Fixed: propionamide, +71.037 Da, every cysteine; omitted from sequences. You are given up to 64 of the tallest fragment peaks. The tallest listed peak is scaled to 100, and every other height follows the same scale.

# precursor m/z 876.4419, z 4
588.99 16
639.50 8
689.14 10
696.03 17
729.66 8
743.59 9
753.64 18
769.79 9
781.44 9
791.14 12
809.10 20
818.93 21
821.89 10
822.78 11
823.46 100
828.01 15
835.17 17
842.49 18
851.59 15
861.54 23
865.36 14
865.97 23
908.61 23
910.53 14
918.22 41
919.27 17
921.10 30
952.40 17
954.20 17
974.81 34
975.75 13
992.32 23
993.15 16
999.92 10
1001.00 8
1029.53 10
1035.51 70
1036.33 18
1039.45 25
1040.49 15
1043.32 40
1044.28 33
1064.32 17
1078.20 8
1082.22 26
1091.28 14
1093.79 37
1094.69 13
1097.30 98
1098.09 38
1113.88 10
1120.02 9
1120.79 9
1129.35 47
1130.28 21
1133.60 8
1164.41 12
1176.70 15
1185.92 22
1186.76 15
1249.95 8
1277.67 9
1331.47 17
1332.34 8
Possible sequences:
- TLGKEDVVYQLATHILSEEVTHEEMFENLK, probability 99%
Modifications: none; Chemical formula: C155H244N38O52S; Calculated mass: 3501.7338 Da; Explained intensity: 48%; Bond coverage: 18 of 29; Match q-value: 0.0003; Measured neutral mass: 3501.738 Da; Order not fixed by the main ion series: T1-L2, G3-K4, E5-V7, S17-E19, M25-K30
Peaks accounted for: 781.44 y6, 910.53 y7 +E, 1039.45 y8 +E, 1277.67 y10 +TH, 639.50 y10++, 861.54 y14++, 918.22 y15++ +L, 974.81 y16++ +I, 1043.32 y17++ +H, 1093.79 y18++ +T, 1129.35 y19++ +A, 1185.92 y20++ +L, 1249.95 y21++ +Q, 1331.47 y22++ +Y, 921.10 y23+++ +V, 1035.51 y26+++ +EDV, 1097.30 y28+++ +GK, 743.59 b7, 842.49 b8 +V, 1133.60 b10 +YQ, 835.17 b15++, 1064.32 b19++, 1164.41 b21++ +VT, 1176.70 y9 or y20-H2O++, 1040.49 y8 M+1

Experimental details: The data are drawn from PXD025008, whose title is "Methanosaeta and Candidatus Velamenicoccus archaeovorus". Differential ultracentrifugation (10 000 S and 100 S), protein extraction, SDS-PAGE with 10 slices per lane, in-gel trypsin digestion, C18 ZipTip cleanup, Easy-nLC II nano-HPLC with LTQ Orbitrap Velos MS/MS. Recorded for this sample: run type: fraction series; organism: Methanosaeta and Candidatus Velamenicoccus archaeovorus (enrichment culture); material: cells; medium: methanogenic medium with limonene as carbon source; fraction: gel slice 10. Cleavage enzyme: trypsin. Acquired on LTQ Orbitrap Velos with CID. Fragments were measured at unit resolution, so match them within 0.5 m/z.